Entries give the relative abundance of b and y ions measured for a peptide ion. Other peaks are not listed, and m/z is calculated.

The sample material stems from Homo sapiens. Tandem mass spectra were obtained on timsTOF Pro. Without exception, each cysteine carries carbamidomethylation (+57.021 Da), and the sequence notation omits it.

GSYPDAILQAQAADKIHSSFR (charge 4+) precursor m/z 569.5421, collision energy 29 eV
496.251	81	y4+
530.780	79	y9++
566.299	40	y10++
630.328	29	y11++
633.310	37	y5+
665.847	52	y12++
729.876	69	y13++
746.394	42	y6+
874.489	74	y7+
890.455	32	b17++
935.992	100	y17++
989.516	84	y8+
1060.553	58	y9+
1131.591	66	y10+
1330.686	32	y12+

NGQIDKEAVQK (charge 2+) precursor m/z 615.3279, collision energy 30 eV
275.171	63	y2+
300.130	80	b3+
413.214	70	b4+
445.277	65	y4+
528.241	100	b5+
574.320	29	y5+
702.414	54	y6+
785.379	98	b7+
817.441	44	y7+
856.416	44	b8+
930.525	39	y8+
955.484	11	b9+
1083.543	73	b10+

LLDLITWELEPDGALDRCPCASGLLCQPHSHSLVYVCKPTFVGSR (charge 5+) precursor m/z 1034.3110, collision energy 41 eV
342.202	63	b3+
455.286	46	b4+
568.370	100	b5+
669.418	58	b6+
763.410	79	y7+
763.413	61	y13++
855.497	40	b7+

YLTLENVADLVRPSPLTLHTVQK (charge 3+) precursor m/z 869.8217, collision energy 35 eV
277.155	79	b2+
374.240	64	y3+
378.202	64	b3+
620.329	94	b5+
694.383	68	b12++
734.372	40	b6+
833.440	43	b7+
852.494	68	y15++
888.012	98	y16++
937.547	100	y17++
994.568	25	y18++
1059.089	87	y19++
1115.631	19	y20++
1166.155	81	y21++
1167.147	92	b21++
1220.700	83	y11+
1231.657	45	b11+

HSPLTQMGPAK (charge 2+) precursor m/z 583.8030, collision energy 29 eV
225.098	66	b2+
503.265	100	y5+
631.323	62	y6+
664.341	66	b6+
852.403	19	b8+
942.508	51	y9+
1029.540	55	y10+

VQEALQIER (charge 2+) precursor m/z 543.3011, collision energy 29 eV
357.177	26	b3+
417.246	48	y3+
428.214	88	b4+
541.298	26	b5+
545.304	70	y4+
658.388	87	y5+
729.425	100	y6+

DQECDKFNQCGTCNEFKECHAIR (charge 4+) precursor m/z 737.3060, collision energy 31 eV
244.093	100	b2+
328.668	55	y5++
359.240	33	y3+
373.135	66	b3+
393.190	69	y6++
457.237	31	y7++
496.299	42	y4+
519.203	48	b8++
530.771	47	y8++
533.166	37	b4+
583.233	78	b9++
648.193	29	b5+
652.314	37	y10++
656.330	54	y5+
663.248	51	b10++
776.288	27	b6+
782.853	51	y12++
785.372	23	y6+
811.364	67	y13++
891.379	74	y14++
913.467	9	y7+
923.356	29	b7+
955.409	43	y15++
1012.430	41	y16++
1037.399	33	b8+
1085.964	50	y17++
1165.458	35	b9+
1189.578	42	y9+

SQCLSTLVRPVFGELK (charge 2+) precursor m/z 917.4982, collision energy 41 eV
260.197	27	y2+
376.129	31	b3+
576.245	100	b5+
593.329	63	y5+
789.451	73	y7+
1044.620	54	y9+
1045.546	13	b9+
1157.704	14	y10+
1241.667	37	b11+
1258.752	30	y11+
1458.868	13	y13+
1574.800	34	b14+
1687.884	33	b15+

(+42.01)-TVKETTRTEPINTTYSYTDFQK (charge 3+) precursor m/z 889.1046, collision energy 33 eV
371.229	100	b3+
789.378	17	y13++
858.468	41	b7+
888.410	67	y7+
889.452	93	b15++
904.423	17	y15++

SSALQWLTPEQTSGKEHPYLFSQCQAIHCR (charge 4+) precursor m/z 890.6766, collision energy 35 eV
246.108	77	b3+
359.193	44	b4+
472.209	24	y3+
487.251	100	b5+
580.258	41	y9++
656.330	39	y5+
673.330	44	b6+
710.335	78	y11++
786.414	48	b7+
840.393	83	y13++
872.431	44	b16++
887.462	21	b8+
908.922	27	y14++
940.961	49	b17++
944.419	9	y7+
1072.478	44	y8+
1159.510	79	y9+
1160.042	42	y19++
1387.642	26	y23++
1388.655	47	b24++

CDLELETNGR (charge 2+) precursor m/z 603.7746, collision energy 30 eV
232.140	25	y2+
276.065	25	b2+
346.183	25	y3+
389.149	38	b3+
447.231	20	y4+
518.192	34	b4+
576.274	100	y5+
631.276	13	b5+
689.358	47	y6+
818.400	35	y7+
931.484	35	y8+
1046.511	25	y9+